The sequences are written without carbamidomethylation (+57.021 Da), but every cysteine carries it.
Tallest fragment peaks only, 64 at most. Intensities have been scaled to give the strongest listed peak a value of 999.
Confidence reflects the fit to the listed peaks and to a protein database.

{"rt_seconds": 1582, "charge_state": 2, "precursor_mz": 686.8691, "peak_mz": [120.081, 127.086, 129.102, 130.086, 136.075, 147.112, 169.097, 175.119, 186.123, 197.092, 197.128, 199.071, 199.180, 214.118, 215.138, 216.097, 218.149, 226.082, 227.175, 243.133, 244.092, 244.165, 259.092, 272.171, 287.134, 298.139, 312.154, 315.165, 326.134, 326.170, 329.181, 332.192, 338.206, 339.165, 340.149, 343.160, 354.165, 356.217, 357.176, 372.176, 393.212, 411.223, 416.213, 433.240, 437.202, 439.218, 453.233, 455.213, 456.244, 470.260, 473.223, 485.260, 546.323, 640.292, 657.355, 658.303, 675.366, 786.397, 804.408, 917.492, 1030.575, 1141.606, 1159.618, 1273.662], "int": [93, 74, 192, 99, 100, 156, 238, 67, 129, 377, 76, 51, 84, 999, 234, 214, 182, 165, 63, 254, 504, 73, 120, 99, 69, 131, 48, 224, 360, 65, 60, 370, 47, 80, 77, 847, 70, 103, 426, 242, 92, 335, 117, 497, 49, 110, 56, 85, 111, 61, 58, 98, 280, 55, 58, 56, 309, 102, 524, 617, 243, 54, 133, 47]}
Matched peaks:
* 147.112 = y1 +K
* 218.149 = y2 +A
* 332.192 = y3 +N
* 433.240 = y4 +T
* 546.323 = y5 +L
* 675.366 = y6 +E
* 804.408 = y7 +E
* 917.492 = y8 +L
* 1030.575 = y9 +L
* 1159.618 = y10 +E
* 1273.662 = y11 +N
* 214.118 = b2 +VN
* 343.160 = b3 +E
* 456.244 = b4 +L
* 129.102 = y1-H2O
* 130.086 = y1-NH3
* 416.213 = y4-NH3
* 657.355 = y6-H2O
* 329.181 = y6-H2O²⁺
* 786.397 = y7-H2O
* 1141.606 = y10-H2O
* 197.092 = b2-NH3
* 326.134 = b3-NH3
* 439.218 = b4-NH3
* 186.123 = a2
* 315.165 = a3
* 197.128 = LT-H2O internal
* 199.180 = LL-CO internal
* 215.138 = LT internal
* 216.097 = TN internal
* 226.082 = NE-H2O internal
* 227.175 = LL internal
* 243.133 = EL internal
* 244.092 = NE internal
* 259.092 = EE internal
* 287.134 = TNA internal
* 338.206 = ELL-H2O internal
* 339.165 = NEL-H2O internal
* 354.165 = LEE-H2O internal
* 356.217 = ELL internal
* 357.176 = NEL internal
* 372.176 = LEE internal
* 470.260 = NELL internal
* 473.223 = EELT internal
* 485.260 = ELLE internal
Match: VNELLEELTNAK
Confidence: almost certain, 99%
Elemental formula: C59H101N15O22
Calculated monoisotopic mass: 1371.7246 Da
Precursor mass error: -0.7 ppm
Explained intensity: 85%
Cleavages seen: 11 of 11
Measured neutral mass: 1371.724 Da

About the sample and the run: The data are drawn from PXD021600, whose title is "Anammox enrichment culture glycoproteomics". Species in the dataset: Candidatus Kuenenia stuttgartensis and Candidatus Brocadia sapporoensis. The study characterises the surface-layer protein glycosylation of anammox bacteria, mainly Ca. Kuenenia stuttgartiensis, using a new untargeted glycoproteomics approach that bins glycan masses from high-resolution shotgun proteomics data. Enrichment culture biomass and a gel-isolated putative surface-layer protein of Ca. Brocadia sapporoensis were analysed. Recorded for this sample: material: enrichment culture biomass. Digestion of the proteins employed trypsin. Fragmentation was carried out by HCD, with Q Exactive as the instrument.